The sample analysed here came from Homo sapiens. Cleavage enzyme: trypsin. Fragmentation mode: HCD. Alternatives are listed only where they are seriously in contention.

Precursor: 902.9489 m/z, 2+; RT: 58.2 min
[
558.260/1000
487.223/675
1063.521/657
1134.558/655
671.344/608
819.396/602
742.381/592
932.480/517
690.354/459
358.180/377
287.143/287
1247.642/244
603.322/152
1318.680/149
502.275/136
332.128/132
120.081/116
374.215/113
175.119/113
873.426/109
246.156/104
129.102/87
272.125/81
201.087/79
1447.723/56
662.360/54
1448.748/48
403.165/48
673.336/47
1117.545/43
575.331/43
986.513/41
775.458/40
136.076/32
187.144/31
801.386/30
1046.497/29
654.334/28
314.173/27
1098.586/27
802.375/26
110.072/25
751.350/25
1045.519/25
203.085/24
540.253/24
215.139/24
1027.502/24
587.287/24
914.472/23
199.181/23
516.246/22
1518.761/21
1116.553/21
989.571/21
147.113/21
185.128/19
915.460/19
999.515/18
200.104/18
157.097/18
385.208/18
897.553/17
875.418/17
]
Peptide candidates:
1. [Acetyl]-LMAEALAMIESTQQAR (confidence 99%)
Mods: acetylation on the N-terminus
Explained intensity: 90%
Cleavages seen: 14 of 15
Protein match: Protein kinase C theta type (PRKCQ, Q04759)
Protein positions: 287-302
Species: Homo sapiens
Precursor neutral mass: 1803.883 Da
Fragment matches:
[
558.260/1000 b(5)
487.223/675 b(4)
1063.521/657 y(9)
1134.558/655 y(10)
671.344/608 b(6)
819.396/602 y(7)
742.381/592 b(7)
932.480/517 y(8)
690.354/459 y(6)
358.180/377 b(3)
287.143/287 b(2)
1247.642/244 y(11)
603.322/152 y(5)
1318.680/149 y(12)
502.275/136 y(4)
332.128/132 internal-MAE
120.081/116 none
374.215/113 y(3)
175.119/113 y(1)
873.426/109 b(8)
246.156/104 y(2)
129.102/87 none
272.125/81 internal-AEA
201.087/79 internal-AE
1447.723/56 y(13)
662.360/54 none
1448.748/48 none
403.165/48 internal-MAEA
673.336/47 none
1117.545/43 none
575.331/43 none
986.513/41 b(9)
775.458/40 none
136.076/32 none
187.144/31 none
801.386/30 y(7)-H2O
1046.497/29 y(9)-NH3
654.334/28 none
314.173/27 internal-EAL
1098.586/27 none
802.375/26 y(7)-NH3
110.072/25 none
751.350/25 none
1045.519/25 y(9)-H2O
203.085/24 internal-MA
540.253/24 b(5)-H2O
215.139/24 none
1027.502/24 none
587.287/24 none
914.472/23 y(8)-H2O
199.181/23 none
516.246/22 none
1518.761/21 y(14)
1116.553/21 y(10)-H2O
989.571/21 none
147.113/21 none
185.128/19 internal-AL
915.460/19 y(8)-NH3
999.515/18 none
200.104/18 internal-QA
157.097/18 none
385.208/18 internal-AEAL
897.553/17 none
875.418/17 none
]